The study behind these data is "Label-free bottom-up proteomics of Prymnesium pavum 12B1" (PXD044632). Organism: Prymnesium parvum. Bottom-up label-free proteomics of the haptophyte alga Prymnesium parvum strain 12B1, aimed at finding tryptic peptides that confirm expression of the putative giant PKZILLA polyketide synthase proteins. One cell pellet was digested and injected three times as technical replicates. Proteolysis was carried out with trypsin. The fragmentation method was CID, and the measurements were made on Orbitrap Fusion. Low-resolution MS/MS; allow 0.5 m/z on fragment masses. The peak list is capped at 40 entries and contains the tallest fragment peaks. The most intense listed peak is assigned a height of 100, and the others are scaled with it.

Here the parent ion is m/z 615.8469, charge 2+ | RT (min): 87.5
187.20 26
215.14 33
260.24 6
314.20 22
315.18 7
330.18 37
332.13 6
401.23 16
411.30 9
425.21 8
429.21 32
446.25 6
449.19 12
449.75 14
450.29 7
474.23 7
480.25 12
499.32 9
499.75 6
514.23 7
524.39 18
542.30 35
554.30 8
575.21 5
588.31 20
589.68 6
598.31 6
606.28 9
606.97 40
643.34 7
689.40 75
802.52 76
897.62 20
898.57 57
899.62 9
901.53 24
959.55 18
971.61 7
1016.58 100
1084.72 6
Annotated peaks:
y2+ 260.24
y4+ 474.23
y5+ 588.31
y6+ 689.40
y7+ 802.52
y8+ 901.53
y9+ 1016.58
b2+ 215.14
b3+ 330.18
b4+ 429.21
b5+ 542.30
b6+ 643.34
b9+ 971.61
b10+ 1084.72
y9-H2O++ 499.75
b4-H2O+ 411.30
b5-H2O+ 524.39
a2+ 187.20
a4+ 401.23
a5+ 514.23
parent-H2O++ 606.97
What it could be:
#1 TLDVLTNDVLK 99%
Elemental formula: C54H95N13O19 | Error: -6.1 ppm | Cleavages seen: 8 of 10 | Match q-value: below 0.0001 | From protein: fructose-bisphosphatase (AB1Y20_004651, A0AB34IX64) | Protein positions: 115-125 | Measured neutral mass: 1229.679 Da | Order not fixed by the main ion series: T1-L2, D8-V9